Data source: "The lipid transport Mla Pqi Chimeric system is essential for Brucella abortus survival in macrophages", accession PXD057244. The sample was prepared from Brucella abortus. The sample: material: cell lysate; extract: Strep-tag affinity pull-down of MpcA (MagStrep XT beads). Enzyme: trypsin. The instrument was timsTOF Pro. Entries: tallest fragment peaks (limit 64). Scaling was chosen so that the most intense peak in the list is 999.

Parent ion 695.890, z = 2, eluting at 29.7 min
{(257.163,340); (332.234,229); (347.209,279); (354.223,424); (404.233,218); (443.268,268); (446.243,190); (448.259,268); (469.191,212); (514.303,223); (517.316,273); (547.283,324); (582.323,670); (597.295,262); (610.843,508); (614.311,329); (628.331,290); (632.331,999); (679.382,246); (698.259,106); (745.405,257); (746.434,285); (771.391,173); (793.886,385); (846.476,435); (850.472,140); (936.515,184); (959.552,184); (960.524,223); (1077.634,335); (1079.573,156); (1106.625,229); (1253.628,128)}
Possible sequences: {"VAGGFLTIANDGKK": "very strong"}
Modifications: none | Chemical formula: C62H103N17O19 | Matched intensity: 37% | Backbone bonds with an ion: 7 of 13 | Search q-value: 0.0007 | Taxon: Brucella abortus | Measured neutral mass: 1389.765 Da | Residues the ladder does not order: V1-A2, T7-I8, A9-D11, G12-K14
Ion assignments:
m/z 332.23: y3
m/z 632.33: y6
m/z 846.48: y8
m/z 959.55: y9
m/z 1106.63: y10
m/z 582.32: y11++
m/z 610.84: y12++
m/z 614.31: b13-NH3++